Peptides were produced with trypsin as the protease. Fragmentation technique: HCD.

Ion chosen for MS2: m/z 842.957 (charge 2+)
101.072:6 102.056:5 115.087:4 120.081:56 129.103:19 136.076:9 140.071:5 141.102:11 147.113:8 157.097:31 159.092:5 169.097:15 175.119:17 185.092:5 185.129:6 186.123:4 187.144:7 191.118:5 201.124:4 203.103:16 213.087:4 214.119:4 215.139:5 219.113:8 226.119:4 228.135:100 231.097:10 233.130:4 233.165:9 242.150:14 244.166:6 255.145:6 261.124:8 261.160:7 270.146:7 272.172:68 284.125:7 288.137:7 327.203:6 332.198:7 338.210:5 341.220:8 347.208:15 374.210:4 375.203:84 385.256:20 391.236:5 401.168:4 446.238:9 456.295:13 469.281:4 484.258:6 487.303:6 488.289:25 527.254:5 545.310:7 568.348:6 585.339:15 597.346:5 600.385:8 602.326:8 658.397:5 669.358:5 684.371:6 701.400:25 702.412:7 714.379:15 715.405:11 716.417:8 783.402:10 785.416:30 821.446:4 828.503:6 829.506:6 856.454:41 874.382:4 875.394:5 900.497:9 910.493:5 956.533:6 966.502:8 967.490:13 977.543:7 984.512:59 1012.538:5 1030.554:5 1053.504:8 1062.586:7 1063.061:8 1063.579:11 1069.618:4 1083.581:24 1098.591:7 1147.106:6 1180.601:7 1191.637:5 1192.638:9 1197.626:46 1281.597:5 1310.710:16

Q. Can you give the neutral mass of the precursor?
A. 1683.899 Da, obtained as 2 × (m/z − 1.00728).

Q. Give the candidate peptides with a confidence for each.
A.
* (carb)-LAFLNVQAAEEALPR (prob. 99%)

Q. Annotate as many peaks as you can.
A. b_2+ 228.135 | b_3+ 375.203 | y_2+ 272.172 | y_9+ 984.512 | Imm-F 120.081 | y_11+ 1197.626 | y_8+ 856.454 | b_1+ 157.097 | y_7+ 785.416 | b_6+ 701.400 | b_4+ 488.289 | y_10+ 1083.581 | y_3+ 385.256 | a_1+ 129.103 | y_1+ 175.119 | y_12+ 1310.710 | a_3+ 347.208 | y_5+ 585.339 | y_6+ 714.379 | y_4+ 456.295 | y_9-NH3+ 967.490 | AFLN internal 446.238 | b_8+ 900.497 | FL-CO internal 233.165 | y_9-H2O+ 966.502 | b_5+ 602.326 | AF internal 219.113 | FL internal 261.160 | AFL internal 332.198 | y_11-NH3+ 1180.601 | y_2-NH3+ 255.145 | b_6-NH3+ 684.371 | LNV internal 327.203 | Imm-Q 101.072 | AL internal 185.129 | Imm-E 102.056 | AF-CO internal 191.118 | NV-CO internal 186.123 | AAEE internal 401.168 | NV internal 214.119

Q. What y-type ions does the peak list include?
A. y1, y2, y3, y4, y5, y6, y7, y8, y9, y10, y11 and y12.

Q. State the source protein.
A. Glycerol-3-phosphate dehydrogenase, mitochondrial (GPD2, P43304), residues 558 to 572.

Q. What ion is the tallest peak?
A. The m/z 228.135 peak is b_2+, meaning the first 2 residues (LA), charge 1+.